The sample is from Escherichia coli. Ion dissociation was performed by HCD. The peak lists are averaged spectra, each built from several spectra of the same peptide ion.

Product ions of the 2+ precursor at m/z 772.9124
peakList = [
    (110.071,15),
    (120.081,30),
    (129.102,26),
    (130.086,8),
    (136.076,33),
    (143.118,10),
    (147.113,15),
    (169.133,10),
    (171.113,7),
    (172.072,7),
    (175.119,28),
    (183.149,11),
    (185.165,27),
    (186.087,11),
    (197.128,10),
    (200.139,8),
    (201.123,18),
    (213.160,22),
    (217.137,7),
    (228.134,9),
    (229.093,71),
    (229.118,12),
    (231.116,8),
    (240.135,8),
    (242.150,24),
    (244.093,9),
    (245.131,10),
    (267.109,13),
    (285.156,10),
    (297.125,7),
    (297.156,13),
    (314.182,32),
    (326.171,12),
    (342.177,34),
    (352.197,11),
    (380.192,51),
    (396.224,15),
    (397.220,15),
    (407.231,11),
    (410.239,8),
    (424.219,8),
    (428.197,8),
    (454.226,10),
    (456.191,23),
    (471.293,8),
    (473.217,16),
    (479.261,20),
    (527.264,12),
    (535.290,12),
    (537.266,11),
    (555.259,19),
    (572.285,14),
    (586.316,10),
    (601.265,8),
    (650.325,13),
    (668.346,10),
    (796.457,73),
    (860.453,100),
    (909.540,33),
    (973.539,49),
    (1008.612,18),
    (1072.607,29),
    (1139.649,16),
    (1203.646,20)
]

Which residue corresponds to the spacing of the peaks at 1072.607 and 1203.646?
The observed gap, 131.039, agrees with the residue mass of methionine (M), 131.040.

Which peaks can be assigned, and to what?
  147.11 y1+ +K
  407.23 y3+ +M(+15.99)L
  535.29 y4+ +Q
  860.45 y7+ +PLD
  973.54 y8+ +L
  1072.61 y9+ +V
  1203.65 y10+ +M
  229.09 b3+ +GGN
  342.18 b4+ +L
  473.22 b5+ +M
  572.29 b6+ +V
  129.10 y1-H2O+
  130.09 y1-NH3+
  471.29 y4-CH4SO+
  586.32 y5-CH4SO+
  796.46 y7-CH4SO+
  909.54 y8-CH4SO+
  1008.61 y9-CH4SO+
  1139.65 y10-CH4SO+
  456.19 b5-NH3+
  555.26 b6-NH3+
  668.35 b7-NH3+
  314.18 a4+
  285.16 GNL internal
  326.17 PLD internal
  454.23 PLDQ internal
  601.27 PLDQM(+15.99) internal

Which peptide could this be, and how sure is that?
GGNLMVLPLDQM(+15.99)LK
Reliability: 0.99

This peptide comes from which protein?
Modulator of FtsH protease HflK (hflK, P0ABC7), residues 347 to 360.

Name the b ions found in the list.
b3, b4, b5 and b6.